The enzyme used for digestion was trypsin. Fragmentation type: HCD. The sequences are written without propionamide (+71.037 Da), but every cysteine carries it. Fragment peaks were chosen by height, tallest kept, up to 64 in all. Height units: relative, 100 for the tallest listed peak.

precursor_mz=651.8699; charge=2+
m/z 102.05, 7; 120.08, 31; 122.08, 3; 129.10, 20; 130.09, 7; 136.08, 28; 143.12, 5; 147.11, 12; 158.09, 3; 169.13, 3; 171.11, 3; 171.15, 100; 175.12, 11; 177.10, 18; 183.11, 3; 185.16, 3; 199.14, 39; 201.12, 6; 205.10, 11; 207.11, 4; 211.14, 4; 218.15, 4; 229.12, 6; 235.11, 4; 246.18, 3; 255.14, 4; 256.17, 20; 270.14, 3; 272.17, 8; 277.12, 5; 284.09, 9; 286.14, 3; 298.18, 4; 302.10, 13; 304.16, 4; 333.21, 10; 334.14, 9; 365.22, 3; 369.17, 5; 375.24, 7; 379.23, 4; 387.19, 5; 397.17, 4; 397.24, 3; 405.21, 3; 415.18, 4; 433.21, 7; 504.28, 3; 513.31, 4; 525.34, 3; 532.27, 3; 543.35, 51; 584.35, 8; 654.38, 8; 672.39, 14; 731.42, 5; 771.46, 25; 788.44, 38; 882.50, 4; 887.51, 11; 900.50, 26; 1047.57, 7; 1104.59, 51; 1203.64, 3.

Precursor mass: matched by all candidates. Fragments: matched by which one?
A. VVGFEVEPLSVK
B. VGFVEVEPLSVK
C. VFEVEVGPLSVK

Result: A, VVGFEVEPLSVK. Ion matches (b and y): 12 for A, 10 for B and 5 for C.

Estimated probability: 99%
Marked peaks: y1 (147.11), y2 (246.18), y3 (333.21), y5 (543.35), y6 (672.39), y7 (771.46), y8 (900.50), y9 (1047.57), y10 (1104.59), b2 (199.14), b3 (256.17), b5 (532.27), y1-H2O (129.10), y1-NH3 (130.09), y5-H2O (525.34), y6-H2O (654.38), y8-H2O (882.50), a2 (171.15), a5 (504.28), internal GF-CO (177.10), internal LS-H2O (183.11), internal LS (201.12), internal GF (205.10), internal PL (211.14), internal EV (229.12), internal FE (277.12), internal PLS (298.18), internal VGF (304.16), internal GFE (334.14), internal PLSV (397.24), internal VGFE (433.21), E immonium (102.05), F immonium (120.08)